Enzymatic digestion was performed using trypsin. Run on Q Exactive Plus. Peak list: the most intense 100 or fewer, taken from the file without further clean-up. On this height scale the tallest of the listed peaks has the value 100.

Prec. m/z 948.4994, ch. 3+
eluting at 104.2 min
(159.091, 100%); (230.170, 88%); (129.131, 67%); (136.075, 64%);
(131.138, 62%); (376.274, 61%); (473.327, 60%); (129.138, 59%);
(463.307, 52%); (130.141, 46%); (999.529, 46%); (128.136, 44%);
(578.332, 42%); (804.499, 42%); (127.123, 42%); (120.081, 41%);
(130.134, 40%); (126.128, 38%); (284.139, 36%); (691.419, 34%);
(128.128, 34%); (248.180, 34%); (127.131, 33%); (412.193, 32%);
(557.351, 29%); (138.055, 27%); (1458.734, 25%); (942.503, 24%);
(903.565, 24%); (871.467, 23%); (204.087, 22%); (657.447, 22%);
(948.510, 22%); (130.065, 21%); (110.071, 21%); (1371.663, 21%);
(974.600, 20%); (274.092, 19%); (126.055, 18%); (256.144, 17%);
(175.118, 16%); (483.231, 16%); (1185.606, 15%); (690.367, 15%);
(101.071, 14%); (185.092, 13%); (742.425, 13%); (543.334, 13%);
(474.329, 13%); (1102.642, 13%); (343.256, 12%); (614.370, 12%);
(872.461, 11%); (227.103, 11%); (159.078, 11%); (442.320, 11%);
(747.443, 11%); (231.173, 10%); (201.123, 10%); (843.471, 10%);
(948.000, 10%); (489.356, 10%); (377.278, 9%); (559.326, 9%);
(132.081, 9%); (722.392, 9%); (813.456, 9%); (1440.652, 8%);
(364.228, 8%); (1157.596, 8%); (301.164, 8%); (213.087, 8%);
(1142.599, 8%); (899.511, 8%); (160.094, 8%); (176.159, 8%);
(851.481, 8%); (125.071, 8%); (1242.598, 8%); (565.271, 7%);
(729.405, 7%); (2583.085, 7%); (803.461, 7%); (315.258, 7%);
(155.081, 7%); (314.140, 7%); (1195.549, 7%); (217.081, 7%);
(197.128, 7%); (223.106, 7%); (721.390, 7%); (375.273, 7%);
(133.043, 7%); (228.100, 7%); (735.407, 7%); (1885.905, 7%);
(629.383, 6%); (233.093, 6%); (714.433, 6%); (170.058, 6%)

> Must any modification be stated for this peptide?
Yes, the following: a TMT 6/10/11-plex tag on the N-terminus and a TMT 6/10/11-plex tag on K22.

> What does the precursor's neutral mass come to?
Using (m/z − 1.00728) × 3, the mass is 2842.476 Da.

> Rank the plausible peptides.
[TMT6plex]-IVDGQEAGWGESPWQAVLLDSK[TMT6plex]
Reliability: fairly high, 90%

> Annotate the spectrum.
376.274 [y1] | 463.307 [y2] | 578.332 [y3] | 691.419 [y4] | 804.499 [y5] | 903.565 [y6] | 974.600 [y7] | 343.256 [b1] | 442.320 [b2] | 557.351 [b3] | 614.370 [b4] | 742.425 [b5] | 871.467 [b6] | 942.503 [b7] | 999.529 [b8] | 1185.606 [b9] | 1371.663 [b11] | 1242.598 [y21-17^2] | 315.258 [a1] | 714.433 [a5] | 843.471 [a6] | 185.092 [internal SP] | 217.081 [internal ES] | 256.144 [internal PW-28] | 284.139 [internal PW] | 412.193 [internal PWQ] | 483.231 [internal PWQA] | 101.071 [imm. Q] | 159.091 [imm. W] | 230.170 [intact tag] | 126.128 [reporter] | 127.123 [reporter] | 127.131 [reporter] | 128.128 [reporter] | 128.136 [reporter] | 129.131 [reporter] | 129.138 [reporter] | 130.134 [reporter] | 130.141 [reporter] | 131.138 [reporter] | 160.094 [imm. W iso1] | 231.173 [intact tag iso1] | 377.278 [y1 iso1]

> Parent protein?
Vitamin K-dependent protein C (PROC, P00745), residues 211 to 232.

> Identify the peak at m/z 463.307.
m/z 463.307 represents y2, namely the last 2 residues (SK), charge 1+.